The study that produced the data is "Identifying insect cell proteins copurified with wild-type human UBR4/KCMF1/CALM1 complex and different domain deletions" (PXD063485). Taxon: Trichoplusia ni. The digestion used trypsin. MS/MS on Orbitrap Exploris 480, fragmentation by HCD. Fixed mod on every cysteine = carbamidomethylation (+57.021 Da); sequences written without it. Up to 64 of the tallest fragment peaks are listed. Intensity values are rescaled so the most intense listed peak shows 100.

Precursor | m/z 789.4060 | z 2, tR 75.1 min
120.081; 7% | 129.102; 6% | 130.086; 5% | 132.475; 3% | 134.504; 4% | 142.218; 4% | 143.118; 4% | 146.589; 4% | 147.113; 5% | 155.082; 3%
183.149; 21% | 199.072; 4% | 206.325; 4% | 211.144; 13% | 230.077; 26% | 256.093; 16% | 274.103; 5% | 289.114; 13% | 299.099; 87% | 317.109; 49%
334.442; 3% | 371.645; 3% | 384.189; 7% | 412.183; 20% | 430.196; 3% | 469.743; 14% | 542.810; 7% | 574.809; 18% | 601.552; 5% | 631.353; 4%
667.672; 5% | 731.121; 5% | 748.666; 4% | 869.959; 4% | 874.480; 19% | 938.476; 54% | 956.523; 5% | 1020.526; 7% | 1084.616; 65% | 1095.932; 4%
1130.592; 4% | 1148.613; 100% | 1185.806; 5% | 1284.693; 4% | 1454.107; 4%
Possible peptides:
  [Carbamyl]-GESIPIPVRYEM[Oxidation]K, probability 40%
Precursor neutral mass: 1576.797 Da
Ions assigned:
120.081; 7% [?] | 129.102; 6% [y1-H2O] | 130.086; 5% [y1-NH3] | 132.475; 3% [?] | 134.504; 4% [?] | 142.218; 4% [?] | 143.118; 4% [?] | 146.589; 4% [?] | 147.113; 5% [y1] | 155.082; 3% [?]
183.149; 21% [int IP-CO] | 199.072; 4% [?] | 206.325; 4% [?] | 211.144; 13% [int IP] | 230.077; 26% [b2] | 256.093; 16% [?] | 274.103; 5% [?] | 289.114; 13% [a3] | 299.099; 87% [b3-H2O] | 317.109; 49% [b3]
334.442; 3% [?] | 371.645; 3% [?] | 384.189; 7% [?] | 412.183; 20% [b4-H2O] | 430.196; 3% [b4] | 469.743; 14% [y7^2] | 542.810; 7% [y9-CH4SO^2] | 574.809; 18% [y9^2] | 601.552; 5% [?] | 631.353; 4% [y10^2]
667.672; 5% [?] | 731.121; 5% [?] | 748.666; 4% [?] | 869.959; 4% [?] | 874.480; 19% [y7-CH4SO] | 938.476; 54% [y7] | 956.523; 5% [?] | 1020.526; 7% [?] | 1084.616; 65% [y9-CH4SO] | 1095.932; 4% [?]
1130.592; 4% [y9-H2O] | 1148.613; 100% [y9] | 1185.806; 5% [?] | 1284.693; 4% [?] | 1454.107; 4% [?]